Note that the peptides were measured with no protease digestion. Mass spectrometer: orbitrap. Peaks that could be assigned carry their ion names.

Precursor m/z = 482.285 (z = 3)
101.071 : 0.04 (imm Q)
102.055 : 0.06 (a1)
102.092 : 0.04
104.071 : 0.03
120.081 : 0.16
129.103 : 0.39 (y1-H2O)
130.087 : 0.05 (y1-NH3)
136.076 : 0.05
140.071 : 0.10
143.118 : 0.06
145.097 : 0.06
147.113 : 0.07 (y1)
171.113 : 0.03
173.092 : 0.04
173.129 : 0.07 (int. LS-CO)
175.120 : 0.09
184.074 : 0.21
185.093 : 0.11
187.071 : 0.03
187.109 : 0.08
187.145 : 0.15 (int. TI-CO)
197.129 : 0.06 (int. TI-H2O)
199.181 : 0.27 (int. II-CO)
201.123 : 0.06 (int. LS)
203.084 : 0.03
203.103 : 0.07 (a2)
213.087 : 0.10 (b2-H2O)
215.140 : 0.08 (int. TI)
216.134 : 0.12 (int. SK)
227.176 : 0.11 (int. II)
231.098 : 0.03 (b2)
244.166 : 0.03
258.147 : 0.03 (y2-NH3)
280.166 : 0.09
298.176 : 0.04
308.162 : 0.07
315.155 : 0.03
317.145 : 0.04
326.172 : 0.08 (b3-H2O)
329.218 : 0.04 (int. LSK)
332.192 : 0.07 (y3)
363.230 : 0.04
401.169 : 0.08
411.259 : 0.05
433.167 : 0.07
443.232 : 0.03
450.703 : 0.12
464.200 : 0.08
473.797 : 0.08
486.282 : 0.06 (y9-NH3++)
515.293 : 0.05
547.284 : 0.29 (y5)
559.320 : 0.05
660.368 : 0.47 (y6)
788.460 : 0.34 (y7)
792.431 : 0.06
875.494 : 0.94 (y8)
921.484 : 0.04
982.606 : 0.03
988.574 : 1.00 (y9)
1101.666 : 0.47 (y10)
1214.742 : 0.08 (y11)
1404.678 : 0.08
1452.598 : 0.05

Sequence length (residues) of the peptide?
The peptide is 13 residues long.

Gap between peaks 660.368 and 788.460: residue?
Observed difference: 128.092. Matching residue: lysine (K). Residue mass: 128.095.

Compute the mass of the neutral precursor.
1443.833 Da, found by subtracting 1.00728 from the m/z and multiplying the difference by 3.

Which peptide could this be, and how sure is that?
ETIILSKLSQGQK
Reliability: 0.99

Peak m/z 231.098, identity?
m/z 231.098, ion b2, the first 2 residues (ET), charge 1+.